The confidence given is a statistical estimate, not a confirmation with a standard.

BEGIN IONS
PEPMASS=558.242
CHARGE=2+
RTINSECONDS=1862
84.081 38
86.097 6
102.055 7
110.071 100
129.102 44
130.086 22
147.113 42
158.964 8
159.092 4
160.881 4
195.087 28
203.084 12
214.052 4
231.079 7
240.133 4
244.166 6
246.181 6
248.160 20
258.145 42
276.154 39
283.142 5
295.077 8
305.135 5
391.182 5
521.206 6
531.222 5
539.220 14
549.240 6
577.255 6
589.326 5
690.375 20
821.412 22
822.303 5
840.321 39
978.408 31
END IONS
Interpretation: HGQSEWN(+0.98)EK, probability 0.99
Cleavages seen: 6 of 8 | Residues the ladder does not order: Q3-E5
Assignments: 84.081 imm K-NH3; 102.055 imm E; 110.071 imm H; 129.102 y1-H2O; 130.086 y1-NH3; 147.113 y1; 159.092 imm W; 195.087 b2; 258.145 y2-H2O; 276.154 y2; 305.135 b3-H2O; 391.182 y3; 521.206 b5-H2O; 539.220 b5; 549.240 p-H2O++; 577.255 y4; 822.303 b7-H2O; 840.321 b7; 978.408 y8

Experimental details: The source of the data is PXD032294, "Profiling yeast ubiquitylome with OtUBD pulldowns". The biological material was derived from Saccharomyces cerevisiae. Sample conditions: material: whole cell lysate, affinity pulldown eluate; medium: YPD; time: mid-exponential phase. Proteins were proteolysed with trypsin. Note that the instrument was Q Exactive.